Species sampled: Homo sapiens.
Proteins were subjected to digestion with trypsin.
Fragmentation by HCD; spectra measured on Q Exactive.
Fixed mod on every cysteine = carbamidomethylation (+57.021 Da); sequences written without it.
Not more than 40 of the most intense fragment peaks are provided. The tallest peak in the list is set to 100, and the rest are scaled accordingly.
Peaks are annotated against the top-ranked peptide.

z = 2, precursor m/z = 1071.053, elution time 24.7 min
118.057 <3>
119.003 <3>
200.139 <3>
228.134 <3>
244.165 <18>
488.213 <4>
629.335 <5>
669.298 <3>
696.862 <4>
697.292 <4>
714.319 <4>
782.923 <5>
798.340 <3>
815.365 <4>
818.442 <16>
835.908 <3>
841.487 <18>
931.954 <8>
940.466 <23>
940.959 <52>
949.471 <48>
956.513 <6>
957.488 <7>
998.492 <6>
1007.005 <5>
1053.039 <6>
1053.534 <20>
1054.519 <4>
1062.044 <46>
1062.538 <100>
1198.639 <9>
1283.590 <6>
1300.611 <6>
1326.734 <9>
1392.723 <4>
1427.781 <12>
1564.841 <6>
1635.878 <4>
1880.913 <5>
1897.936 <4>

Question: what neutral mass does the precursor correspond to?
Neutral mass = 2 × (m/z − 1.00728) = 2140.091 Da.

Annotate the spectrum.
mz,ion
244.165,y_2 +PK
629.335,y_5 +NRD
841.487,y_7 +LV
956.513,y_8 +D
1198.639,y_10 +EI
1326.734,y_11 +K
1427.781,y_12 +T
1564.841,y_13 +H
782.923,y_13^2+
1635.878,y_14 +A
818.442,y_14^2+
957.488,y_16^2+ +YD
228.134,b_2 +QV
714.319,b_6
815.365,b_7 +T
1300.611,b_11
1897.936,b_16
949.471,b_16^2+
488.213,b_4-H2O
697.292,b_6-NH3
798.340,b_7-NH3
1283.590,b_11-NH3
1880.913,b_16-NH3
940.466,b_16-H2O^2+
940.959,b_16-NH3^2+
200.139,a_2
1062.044,parent-H2O^2+
1062.538,parent-NH3^2+

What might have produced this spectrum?
QVYDAHTKEIDLVNRDPK, 0.99

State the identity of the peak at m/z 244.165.
mz=244.165; ion=y_2; description=the last 2 residues (PK), charge 1+

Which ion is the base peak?
m/z 1062.538 represents parent-NH3^2+, namely the whole peptide after loss of ammonia.

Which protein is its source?
Caveolin-1 (CAV1, Q03135), residues 40 to 57.

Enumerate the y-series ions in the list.
y2, y5, y7, y8, y10, y11, y12, y13, y14 and y16.